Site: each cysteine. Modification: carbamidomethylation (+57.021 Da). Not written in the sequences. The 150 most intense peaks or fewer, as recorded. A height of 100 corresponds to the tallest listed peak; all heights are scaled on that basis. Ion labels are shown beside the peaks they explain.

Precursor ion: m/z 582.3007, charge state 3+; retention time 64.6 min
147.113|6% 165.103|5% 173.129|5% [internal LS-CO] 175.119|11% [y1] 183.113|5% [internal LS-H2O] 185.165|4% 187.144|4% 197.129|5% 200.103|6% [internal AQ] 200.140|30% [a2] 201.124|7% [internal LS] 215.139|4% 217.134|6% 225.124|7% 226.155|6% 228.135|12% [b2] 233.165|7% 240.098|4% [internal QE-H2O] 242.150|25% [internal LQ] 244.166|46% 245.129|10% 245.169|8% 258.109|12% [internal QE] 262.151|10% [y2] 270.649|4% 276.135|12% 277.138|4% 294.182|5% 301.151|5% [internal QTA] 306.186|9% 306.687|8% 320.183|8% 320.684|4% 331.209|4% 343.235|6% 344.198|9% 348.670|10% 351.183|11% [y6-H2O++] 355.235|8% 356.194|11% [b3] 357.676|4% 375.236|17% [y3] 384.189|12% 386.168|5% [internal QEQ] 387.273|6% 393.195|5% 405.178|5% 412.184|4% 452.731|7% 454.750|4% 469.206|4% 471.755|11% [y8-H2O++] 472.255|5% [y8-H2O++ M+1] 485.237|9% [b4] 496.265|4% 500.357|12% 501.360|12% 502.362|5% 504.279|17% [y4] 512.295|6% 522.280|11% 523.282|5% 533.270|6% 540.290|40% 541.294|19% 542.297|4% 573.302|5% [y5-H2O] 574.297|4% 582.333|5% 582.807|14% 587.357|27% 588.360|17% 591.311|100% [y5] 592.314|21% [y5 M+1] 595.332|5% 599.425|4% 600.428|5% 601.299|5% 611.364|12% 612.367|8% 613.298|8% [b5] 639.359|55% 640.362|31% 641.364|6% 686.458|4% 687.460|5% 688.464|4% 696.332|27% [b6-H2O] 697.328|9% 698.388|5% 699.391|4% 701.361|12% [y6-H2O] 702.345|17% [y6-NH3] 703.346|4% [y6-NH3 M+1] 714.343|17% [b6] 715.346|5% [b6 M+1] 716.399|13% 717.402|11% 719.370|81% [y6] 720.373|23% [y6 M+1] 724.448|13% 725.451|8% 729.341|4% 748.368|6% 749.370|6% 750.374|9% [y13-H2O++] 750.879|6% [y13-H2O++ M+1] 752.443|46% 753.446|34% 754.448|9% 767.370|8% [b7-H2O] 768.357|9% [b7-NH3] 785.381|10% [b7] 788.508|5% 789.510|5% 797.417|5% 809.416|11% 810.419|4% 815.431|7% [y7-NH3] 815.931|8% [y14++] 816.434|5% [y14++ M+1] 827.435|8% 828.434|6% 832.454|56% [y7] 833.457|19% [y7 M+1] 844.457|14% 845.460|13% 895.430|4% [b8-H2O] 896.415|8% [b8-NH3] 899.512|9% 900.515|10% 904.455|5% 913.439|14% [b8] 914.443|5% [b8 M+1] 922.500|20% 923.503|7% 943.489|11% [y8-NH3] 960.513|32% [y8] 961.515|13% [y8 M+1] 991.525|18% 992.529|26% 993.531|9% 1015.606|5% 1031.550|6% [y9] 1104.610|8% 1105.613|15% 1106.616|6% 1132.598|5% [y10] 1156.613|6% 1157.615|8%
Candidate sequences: {"NLQEQTAQLQSELSR": "99%"}
Formula: C71H121N23O28; Monoisotopic mass: 1743.8751 Da; Mass error: +2.9 ppm; Intensity explained: 44%; Backbone bonds with an ion: 14 of 14; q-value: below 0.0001; Measured neutral mass: 1743.880 Da
Probable co-eluting peptide: ARPNTVIFQEPFVPK, 3+, precursor 581.66. Ions: y1 147.113, y2 244.166, y3 343.235, b5 540.290, y5 587.357, b6 639.359, y6 716.399, b7 752.443, y7 844.457, b8 899.512, y8 991.525, y9 1104.610, b10 1156.613

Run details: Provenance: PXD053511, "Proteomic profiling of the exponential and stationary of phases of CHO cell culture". Taxonomy: Cricetulus griseus. Protease for the digest: trypsin. These are HCD spectra acquired on Orbitrap Eclipse.